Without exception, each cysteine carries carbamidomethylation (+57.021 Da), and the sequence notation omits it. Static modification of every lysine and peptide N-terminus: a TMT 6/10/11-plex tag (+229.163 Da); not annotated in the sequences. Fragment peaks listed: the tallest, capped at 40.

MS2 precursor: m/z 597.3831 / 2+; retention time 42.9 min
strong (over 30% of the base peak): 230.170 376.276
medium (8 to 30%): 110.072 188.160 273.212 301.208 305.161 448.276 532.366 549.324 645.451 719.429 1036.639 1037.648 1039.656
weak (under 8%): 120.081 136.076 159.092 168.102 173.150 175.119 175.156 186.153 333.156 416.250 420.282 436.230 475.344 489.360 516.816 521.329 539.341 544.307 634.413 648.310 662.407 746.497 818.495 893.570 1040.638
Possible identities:
#1 AFTLGVK - 99%
PTMs: only the fixed ones
Monoisotopic mass: 1192.7585 Da
Precursor mass error: -5.8 ppm
Protein match: Elongation factor 1-alpha (eef1a, Q92005)
Taxon: Danio rerio
Peptide ends: one end was not made by the enzyme
Residues whose order the peaks leave open: none
Annotation: 120.08 = immonium F, 230.17 = cleaved tag, 273.21 = a1, 301.21 = b1, 376.28 = y1, 420.28 = a2, 448.28 = b2, 475.34 = y2, 521.33 = a3, 532.37 = y3, 549.32 = b3, 634.41 = a4, 645.45 = y4, 662.41 = b4, 719.43 = b5, 746.50 = y5, 818.50 = b6, 893.57 = y6

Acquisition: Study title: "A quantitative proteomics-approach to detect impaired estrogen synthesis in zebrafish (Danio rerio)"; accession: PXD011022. Organism(s): Danio rerio. The sample: material: testis; time: 21 days exposure. Digestion of the proteins employed trypsin. Instrument of acquisition: Q Exactive.